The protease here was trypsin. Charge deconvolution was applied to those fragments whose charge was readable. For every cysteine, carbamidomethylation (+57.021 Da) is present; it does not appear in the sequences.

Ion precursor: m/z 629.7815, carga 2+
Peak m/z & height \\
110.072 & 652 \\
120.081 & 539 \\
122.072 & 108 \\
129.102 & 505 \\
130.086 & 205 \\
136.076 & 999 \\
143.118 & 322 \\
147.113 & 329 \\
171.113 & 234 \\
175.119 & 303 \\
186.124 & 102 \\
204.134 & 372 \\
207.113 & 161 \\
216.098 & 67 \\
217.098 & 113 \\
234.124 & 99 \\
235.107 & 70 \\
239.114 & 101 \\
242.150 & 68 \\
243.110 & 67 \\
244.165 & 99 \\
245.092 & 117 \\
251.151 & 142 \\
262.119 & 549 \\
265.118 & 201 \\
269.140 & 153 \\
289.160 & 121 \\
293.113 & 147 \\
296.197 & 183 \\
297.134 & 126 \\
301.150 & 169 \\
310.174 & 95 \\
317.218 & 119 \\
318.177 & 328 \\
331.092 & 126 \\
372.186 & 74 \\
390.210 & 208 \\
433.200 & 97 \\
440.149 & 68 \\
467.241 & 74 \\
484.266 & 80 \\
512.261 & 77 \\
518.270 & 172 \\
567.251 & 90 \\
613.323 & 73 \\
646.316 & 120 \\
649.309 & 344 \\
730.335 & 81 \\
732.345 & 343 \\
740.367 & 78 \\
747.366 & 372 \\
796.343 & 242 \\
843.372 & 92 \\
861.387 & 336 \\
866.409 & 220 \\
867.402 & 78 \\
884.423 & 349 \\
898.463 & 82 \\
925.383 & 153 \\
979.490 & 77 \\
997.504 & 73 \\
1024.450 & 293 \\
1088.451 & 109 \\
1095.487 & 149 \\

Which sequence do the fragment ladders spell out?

Since the precursor at m/z 629.7815 has charge 2+, its neutral mass is 1257.548 Da.

Stepping through the y ions from the C-terminus, beginning from water plus a proton (19.018):
y1 175.119: +156.101 = R
y2 289.160: +114.041 = N
y3 390.210: +101.050 = T
y4 518.270: +128.060 = Q
y5 649.309: +131.039 = M
y6 796.343: +147.034 = M(+15.99)
y7 925.383: +129.040 = E
y8 1088.451: +163.068 = Y
Mass difference, last y ion to MH+: 170.10 = tentatively A + V, or G + L/I, order unknown

So far the sequence reads [170.10]YEM(ox)MQTNR, with masses in place of the unread parts.

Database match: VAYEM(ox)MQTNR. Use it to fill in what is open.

170.10 = VA (calculated 170.106)
Peptide mass: 1257.548 Da (calculated).

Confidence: near certain
Peak assignments:
- 175.12: y1 +R
- 289.16: y2 +N
- 390.21: y3 +T
- 518.27: y4 +Q
- 649.31: y5 +M
- 796.34: y6 +M(ox)
- 925.38: y7 +E
- 1088.45: y8 +Y
- 171.11: b2 +VA
- 732.35: y6-CH4SO
- 861.39: y7-CH4SO
- 1024.45: y8-CH4SO
- 1095.49: y9-CH4SO
- 143.12: a2
- 440.15: int YEM(ox)
- 136.08: immonium Y